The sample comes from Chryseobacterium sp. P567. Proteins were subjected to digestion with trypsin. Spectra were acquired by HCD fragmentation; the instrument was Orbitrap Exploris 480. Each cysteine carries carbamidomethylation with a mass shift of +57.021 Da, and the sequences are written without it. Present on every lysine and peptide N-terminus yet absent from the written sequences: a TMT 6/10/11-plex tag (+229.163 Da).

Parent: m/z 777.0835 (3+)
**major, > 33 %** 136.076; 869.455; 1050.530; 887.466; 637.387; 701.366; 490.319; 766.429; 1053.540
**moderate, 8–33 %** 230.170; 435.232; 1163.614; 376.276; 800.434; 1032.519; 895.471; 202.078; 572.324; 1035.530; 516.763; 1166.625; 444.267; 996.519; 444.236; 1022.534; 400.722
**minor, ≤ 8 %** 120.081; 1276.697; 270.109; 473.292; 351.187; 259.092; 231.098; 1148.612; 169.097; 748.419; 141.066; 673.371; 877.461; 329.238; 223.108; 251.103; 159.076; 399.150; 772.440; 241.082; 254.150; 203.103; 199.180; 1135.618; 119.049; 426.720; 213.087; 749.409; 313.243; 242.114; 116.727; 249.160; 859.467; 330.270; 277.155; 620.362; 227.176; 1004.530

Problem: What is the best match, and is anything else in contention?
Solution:
  VDQEVSYLLGTEEFNK	secure, 99%

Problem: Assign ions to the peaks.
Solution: 120.081: imm F | 136.076: imm Y | 141.066: internal GT-18 | 159.076: internal GT | 199.180: internal LL-28 | 203.103: internal TE-28 | 213.087: internal TE-18 | 223.108: internal SY-28 | 227.176: internal LL | 230.170: intact tag | 231.098: internal TE | 241.082: internal EE-18 | 249.160: internal YL-28 | 251.103: internal SY | 259.092: internal EE | 277.155: internal YL | 329.238: b1 | 376.276: y1 | 444.267: b2 | 473.292: y2-17 | 490.319: y2 | 572.324: b3 | 620.362: y3-17 | 637.387: y3 | 673.371: a4 | 701.366: b4 | 748.419: y4-18 | 749.409: y4-17 | 766.429: y4 | 772.440: a5 | 800.434: b5 | 859.467: a6 | 869.455: b6-18 | 877.461: y5-18 | 887.466: b6 | 895.471: y5 | 996.519: y6 | 1022.534: a7 | 1032.519: b7-18 | 1035.530: y7-18 | 1050.530: b7 | 1053.540: y7 | 1135.618: a8 | 1148.612: y8-18 | 1163.614: b8 | 1166.625: y8 | 1276.697: b9

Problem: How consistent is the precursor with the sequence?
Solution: Referenced to the computed m/z of 777.0824, the error is +1.4 ppm.

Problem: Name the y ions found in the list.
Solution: y1, y2, y3, y4, y5, y6, y7 and y8.

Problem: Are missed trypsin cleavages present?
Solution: No.